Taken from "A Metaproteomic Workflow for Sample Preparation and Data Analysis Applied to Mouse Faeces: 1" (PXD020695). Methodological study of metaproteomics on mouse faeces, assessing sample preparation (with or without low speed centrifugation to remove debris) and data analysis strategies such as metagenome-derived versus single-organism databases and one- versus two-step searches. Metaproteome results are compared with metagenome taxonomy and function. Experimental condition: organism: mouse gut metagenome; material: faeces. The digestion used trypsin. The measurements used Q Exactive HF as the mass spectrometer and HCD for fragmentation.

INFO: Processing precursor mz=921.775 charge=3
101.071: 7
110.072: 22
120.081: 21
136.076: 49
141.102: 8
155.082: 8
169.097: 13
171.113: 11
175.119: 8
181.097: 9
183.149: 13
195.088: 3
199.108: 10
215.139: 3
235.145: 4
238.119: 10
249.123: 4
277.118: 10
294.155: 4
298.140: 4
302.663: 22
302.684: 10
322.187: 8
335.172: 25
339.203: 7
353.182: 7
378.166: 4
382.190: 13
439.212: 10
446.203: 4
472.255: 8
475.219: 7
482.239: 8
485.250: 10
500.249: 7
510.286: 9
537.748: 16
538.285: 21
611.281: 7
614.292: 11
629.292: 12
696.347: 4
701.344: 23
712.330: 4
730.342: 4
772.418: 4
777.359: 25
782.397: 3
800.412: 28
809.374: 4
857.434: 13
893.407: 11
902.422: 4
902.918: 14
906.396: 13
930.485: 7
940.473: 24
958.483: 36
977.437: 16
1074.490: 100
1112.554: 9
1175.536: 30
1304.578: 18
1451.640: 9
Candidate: LMHGVYVGVTGPTFETPAEYEFYR
Posterior probability: 95%
Elemental formula: C129H183N29O37S; Explained intensity: 67%; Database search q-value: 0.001; Precursor neutral mass: 2762.303 Da
Fragment ions:
101.071: 7 n/a
110.072: 22 Imm-H
120.081: 21 Imm-F
136.076: 49 Imm-Y
141.102: 8 internal PA-CO
155.082: 8 internal GP
169.097: 13 internal PA
171.113: 11 internal PT-CO
175.119: 8 y1
181.097: 9 internal PT-H2O
183.149: 13 n/a
195.088: 3 internal HG
199.108: 10 internal PT
215.139: 3 n/a
235.145: 4 n/a
238.119: 10 n/a
249.123: 4 internal TF
277.118: 10 internal FE
294.155: 4 internal HGV
298.140: 4 internal PAE
302.663: 22 n/a
302.684: 10 n/a
322.187: 8 n/a
335.172: 25 n/a
339.203: 7 n/a
353.182: 7 n/a
378.166: 4 internal TFE
382.190: 13 b3
439.212: 10 b4
446.203: 4 n/a
472.255: 8 n/a
475.219: 7 internal PTFE
482.239: 8 n/a
485.250: 10 y3
500.249: 7 n/a
510.286: 9 a5
537.748: 16 y8++
538.285: 21 b5
611.281: 7 n/a
614.292: 11 y4
629.292: 12 n/a
696.347: 4 n/a
701.344: 23 b6
712.330: 4 n/a
730.342: 4 n/a
772.418: 4 a7
777.359: 25 y5
782.397: 3 b7-H2O
800.412: 28 b7
809.374: 4 n/a
857.434: 13 b8
893.407: 11 n/a
902.422: 4 n/a
902.918: 14 n/a
906.396: 13 y6
930.485: 7 n/a
940.473: 24 n/a
958.483: 36 n/a
977.437: 16 y7
1074.490: 100 y8
1112.554: 9 n/a
1175.536: 30 y9
1304.578: 18 y10
1451.640: 9 y11